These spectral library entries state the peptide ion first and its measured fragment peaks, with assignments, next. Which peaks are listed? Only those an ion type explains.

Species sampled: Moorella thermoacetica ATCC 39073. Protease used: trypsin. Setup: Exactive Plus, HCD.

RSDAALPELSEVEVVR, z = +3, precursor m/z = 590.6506
158.092: 2 = y1-NH3, 173.128: 3 = internal LS-CO, 175.119: 19 = y1, 183.113: 4 = internal LS-H2O, 189.086: 4 = internal SE-CO, 199.071: 2 = internal SE-H2O, 199.107: 19 = internal PE-CO, 201.123: 5 = internal LS, 211.144: 2 = internal LP, 217.082: 7 = internal SE
227.102: 40 = internal PE, 229.117: 4 = internal EV, 257.160: 4 = y2-NH3, 274.187: 7 = y2, 316.150: 2 = internal SEV, 340.186: 9 = internal LPE, 356.192: 2 = b7²⁺, 359.167: 8 = b3, 373.255: 12 = y3, 420.714: 2 = b8²⁺
427.220: 2 = internal PELS, 430.203: 6 = b4, 445.193: 3 = internal SEVE, 473.245: 7 = a5, 484.213: 2 = b5-NH3, 501.241: 43 = b5, 502.299: 23 = y4, 569.808: 5 = y10-H2O²⁺, 578.813: 11 = y10²⁺, 586.330: 39 = a6
601.366: 38 = y5, 614.324: 100 = b6, 712.397: 4 = y6-H2O, 730.408: 22 = y6, 799.427: 5 = y7-H2O, 812.423: 11 = a8, 817.439: 66 = y7, 840.419: 59 = b8, 925.507: 3 = a9, 930.524: 30 = y8
953.504: 7 = b9, 1022.527: 4 = b10-H2O, 1040.531: 2 = b10, 1041.553: 5 = y9-H2O, 1059.565: 14 = y9, 1156.619: 16 = y10, 1169.577: 5 = b11
Probability: 99%

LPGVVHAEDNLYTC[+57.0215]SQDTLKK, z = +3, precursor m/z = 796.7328
183.149: 13 = a2, 209.104: 8 = internal HA, 211.145: 8 = b2, 244.093: 7 = internal QD, 254.149: 19 = internal PGV, 262.087: 7 = internal TC[+57.0215], 268.165: 8 = b3, 275.208: 14 = y2, 339.239: 13 = a4, 353.218: 10 = internal PGVV
367.234: 9 = b4, 459.739: 6 = b9²⁺, 489.338: 20 = y4, 508.250: 6 = b10-NH3²⁺, 516.759: 53 = b10²⁺, 540.770: 23 = y9²⁺, 573.303: 15 = b11²⁺, 603.363: 7 = b6, 604.369: 14 = y5, 622.304: 13 = y10²⁺
674.402: 6 = b7, 732.427: 8 = y6, 759.035: 22 = y20³⁺, 785.382: 9 = b14²⁺, 790.736: 9 = precursor-H2O³⁺, 819.456: 39 = y7, 918.468: 10 = b9, 961.948: 15 = y16²⁺, 962.451: 26 = y8-NH3, 979.487: 46 = y8
1011.487: 10 = y17²⁺, 1015.494: 7 = b10-NH3, 1032.513: 49 = b10, 1062.531: 6 = y9-H2O, 1063.534: 7 = y9-H2O+i, 1080.535: 100 = y9, 1089.527: 13 = y19²⁺, 1117.605: 6 = a11, 1138.045: 8 = y20²⁺, 1145.594: 39 = b11
1243.597: 47 = y10, 1308.658: 10 = b12
Probability: 99%